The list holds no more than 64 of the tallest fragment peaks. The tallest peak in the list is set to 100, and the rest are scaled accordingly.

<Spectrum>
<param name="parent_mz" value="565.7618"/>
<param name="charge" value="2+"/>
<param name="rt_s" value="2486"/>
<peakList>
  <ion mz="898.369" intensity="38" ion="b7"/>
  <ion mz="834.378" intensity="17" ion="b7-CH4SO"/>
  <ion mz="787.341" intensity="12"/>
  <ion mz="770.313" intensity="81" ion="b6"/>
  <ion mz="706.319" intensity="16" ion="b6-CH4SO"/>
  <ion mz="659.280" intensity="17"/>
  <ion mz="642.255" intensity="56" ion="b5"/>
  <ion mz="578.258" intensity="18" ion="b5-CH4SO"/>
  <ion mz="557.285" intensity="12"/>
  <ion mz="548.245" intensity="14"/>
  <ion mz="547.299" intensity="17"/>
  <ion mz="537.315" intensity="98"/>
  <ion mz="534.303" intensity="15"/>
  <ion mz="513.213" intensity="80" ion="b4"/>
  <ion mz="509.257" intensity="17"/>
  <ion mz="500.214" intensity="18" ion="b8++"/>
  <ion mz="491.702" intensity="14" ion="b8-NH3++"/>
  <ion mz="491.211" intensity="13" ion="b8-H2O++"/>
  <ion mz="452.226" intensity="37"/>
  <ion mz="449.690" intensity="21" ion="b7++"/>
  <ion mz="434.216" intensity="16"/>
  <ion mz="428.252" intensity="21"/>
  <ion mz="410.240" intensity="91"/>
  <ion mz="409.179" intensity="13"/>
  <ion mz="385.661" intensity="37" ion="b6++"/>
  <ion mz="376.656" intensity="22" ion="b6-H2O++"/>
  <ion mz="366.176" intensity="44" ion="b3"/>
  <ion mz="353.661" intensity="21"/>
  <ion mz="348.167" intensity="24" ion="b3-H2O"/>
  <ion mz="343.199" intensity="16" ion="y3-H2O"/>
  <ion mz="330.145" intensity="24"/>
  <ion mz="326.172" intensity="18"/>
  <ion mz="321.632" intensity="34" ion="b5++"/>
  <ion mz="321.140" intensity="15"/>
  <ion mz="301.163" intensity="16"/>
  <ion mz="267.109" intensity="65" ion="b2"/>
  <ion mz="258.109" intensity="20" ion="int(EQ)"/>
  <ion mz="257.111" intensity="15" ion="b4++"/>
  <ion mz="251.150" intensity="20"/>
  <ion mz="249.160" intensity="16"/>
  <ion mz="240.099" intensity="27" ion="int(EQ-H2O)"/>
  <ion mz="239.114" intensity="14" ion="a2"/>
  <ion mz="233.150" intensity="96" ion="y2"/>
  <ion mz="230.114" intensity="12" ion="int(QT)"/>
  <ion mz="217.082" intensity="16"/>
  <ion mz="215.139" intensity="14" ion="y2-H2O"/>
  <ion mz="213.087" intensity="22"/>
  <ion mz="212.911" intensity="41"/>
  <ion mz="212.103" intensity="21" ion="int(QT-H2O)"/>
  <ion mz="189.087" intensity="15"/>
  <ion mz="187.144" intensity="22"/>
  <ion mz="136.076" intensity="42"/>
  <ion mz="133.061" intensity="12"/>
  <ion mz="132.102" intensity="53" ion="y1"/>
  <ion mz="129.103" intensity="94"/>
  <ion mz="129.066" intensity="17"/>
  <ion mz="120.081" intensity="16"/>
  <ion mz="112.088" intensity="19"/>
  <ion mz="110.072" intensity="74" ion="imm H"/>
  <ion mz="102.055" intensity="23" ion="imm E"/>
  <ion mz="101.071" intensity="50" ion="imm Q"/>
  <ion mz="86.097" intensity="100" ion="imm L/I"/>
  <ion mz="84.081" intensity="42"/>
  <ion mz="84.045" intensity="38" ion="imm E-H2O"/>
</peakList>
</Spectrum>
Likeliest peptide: HEVM[Oxidation]EQQTL
Reliability: 0.50
Also possible: HEVM[Oxidation]EQQTI 0.50

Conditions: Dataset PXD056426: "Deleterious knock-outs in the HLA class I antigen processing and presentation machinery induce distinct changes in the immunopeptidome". Derived from Homo sapiens. Recorded for this sample: strain: HAP1; material: cultured cells; extract: HLA class I immunopeptides (W6/32 immunoprecipitation). The workflow contained no protease digestion step. Note that the data were acquired on Q Exactive HF with HCD fragmentation.